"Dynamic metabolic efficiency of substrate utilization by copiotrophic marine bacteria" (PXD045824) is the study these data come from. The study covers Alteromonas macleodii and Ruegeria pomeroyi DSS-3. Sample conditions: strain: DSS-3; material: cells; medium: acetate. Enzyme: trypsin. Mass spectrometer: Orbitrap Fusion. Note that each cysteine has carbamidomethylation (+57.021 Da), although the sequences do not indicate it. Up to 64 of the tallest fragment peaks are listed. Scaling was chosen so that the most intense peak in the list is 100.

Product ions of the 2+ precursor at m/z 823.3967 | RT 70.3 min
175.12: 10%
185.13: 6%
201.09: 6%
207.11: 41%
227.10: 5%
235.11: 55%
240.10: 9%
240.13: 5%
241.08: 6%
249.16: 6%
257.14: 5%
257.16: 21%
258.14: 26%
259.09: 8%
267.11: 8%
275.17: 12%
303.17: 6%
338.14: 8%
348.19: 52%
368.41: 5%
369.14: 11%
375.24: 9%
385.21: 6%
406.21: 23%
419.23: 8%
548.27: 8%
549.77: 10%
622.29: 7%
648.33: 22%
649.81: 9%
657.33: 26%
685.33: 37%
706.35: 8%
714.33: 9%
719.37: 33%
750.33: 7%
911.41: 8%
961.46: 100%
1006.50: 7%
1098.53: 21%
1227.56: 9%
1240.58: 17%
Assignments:
y2 275.17
y3 406.21
y5 622.29
y8 961.46
y9 1098.53
y9++ 549.77
y10 1227.56
y11++ 649.81
y12++ 706.35
b2 235.11
b3 348.19
b4 419.23
b5 548.27
b6 685.33
b8 911.41
b11 1240.58
b13++ 750.33
y2-H2O 257.16
y2-NH3 258.14
b9-H2O 1006.50
a2 207.11
a6 657.33
internal LA 185.13
internal AE 201.09
internal PE 227.10
internal EH 267.11
internal AEH 338.14
Best hit: AYLAEHPELSEMQK (99%)
Modified residues: none
Chemical formula: C72H112N18O24S
Calculated mass: 1644.7818 Da
Precursor error: -1.8 ppm
Bonds covered: 10 of 13
Observed mass: 1644.779 Da
Residues whose order the peaks leave open: A1-Y2, P7-E8, S10-E11